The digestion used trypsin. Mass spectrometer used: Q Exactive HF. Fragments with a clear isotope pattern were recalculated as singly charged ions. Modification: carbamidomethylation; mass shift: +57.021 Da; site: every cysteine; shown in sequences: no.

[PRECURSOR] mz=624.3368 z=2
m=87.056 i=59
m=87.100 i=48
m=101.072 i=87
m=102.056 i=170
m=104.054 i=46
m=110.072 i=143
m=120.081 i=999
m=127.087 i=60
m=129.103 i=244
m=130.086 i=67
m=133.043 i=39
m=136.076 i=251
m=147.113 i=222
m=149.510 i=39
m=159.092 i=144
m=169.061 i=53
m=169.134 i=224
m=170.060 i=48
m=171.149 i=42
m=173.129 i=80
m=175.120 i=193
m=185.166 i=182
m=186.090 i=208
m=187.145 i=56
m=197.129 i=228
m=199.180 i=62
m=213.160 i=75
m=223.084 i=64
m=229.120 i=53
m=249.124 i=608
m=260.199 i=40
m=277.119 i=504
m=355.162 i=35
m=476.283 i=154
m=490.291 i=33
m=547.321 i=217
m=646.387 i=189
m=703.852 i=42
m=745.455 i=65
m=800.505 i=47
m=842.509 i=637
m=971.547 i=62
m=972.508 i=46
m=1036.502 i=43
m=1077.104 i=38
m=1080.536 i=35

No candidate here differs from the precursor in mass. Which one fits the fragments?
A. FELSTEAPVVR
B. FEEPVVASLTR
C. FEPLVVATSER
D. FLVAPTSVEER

Final answer: B, FEEPVVASLTR. Per candidate, the matched b and y ions number 3 for A, 9 for B, 3 for C and 1 for D.

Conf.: 99%
What each peak is: immonium F 120.081; y(8) 842.509; a(2) 249.124; b(2) 277.119; int PV 197.129; int PV-CO 169.134; y(5) 547.321; y(1) 175.120; y(6) 646.387; immonium E 102.056; y(4) 476.283; y(7) 745.455; y(9) 971.547; b(9) 972.508